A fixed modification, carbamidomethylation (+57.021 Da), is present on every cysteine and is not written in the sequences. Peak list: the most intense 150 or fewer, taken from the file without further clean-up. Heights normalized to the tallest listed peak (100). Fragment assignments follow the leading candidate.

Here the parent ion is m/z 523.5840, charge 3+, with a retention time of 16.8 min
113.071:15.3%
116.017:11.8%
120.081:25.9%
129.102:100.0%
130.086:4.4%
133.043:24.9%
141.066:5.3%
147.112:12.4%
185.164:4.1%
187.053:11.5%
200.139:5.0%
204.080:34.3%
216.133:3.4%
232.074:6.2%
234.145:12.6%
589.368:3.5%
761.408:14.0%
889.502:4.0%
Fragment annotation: y1 147.112; y2 234.145; y6 589.368; y8 761.408; y9 889.502; b2 232.074; y1-H2O 129.102; y1-NH3 130.086; y2-H2O 216.133; a1 133.043; a2 204.080; internal AK 200.139; immonium F 120.081
Rank 1: CADDFAKGDGGKISK, probability 0.90
PTMs: only the fixed ones | Chemical formula: C65H105N19O24S | Share of listed intensity explained: 84% | Bonds covered: 6 of 14 | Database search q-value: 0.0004 | Order not shown by the fragments: C1-A2, D3-A6, G8-D9, G10-I13

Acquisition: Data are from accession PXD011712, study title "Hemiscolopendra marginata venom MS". The origin of the sample is Hemiscolopendra marginata. The sample: material: whole venom; treatment: spiked with E. coli protein standards. Protease: trypsin. The mass spectrometer used for acquisition was Q Exactive.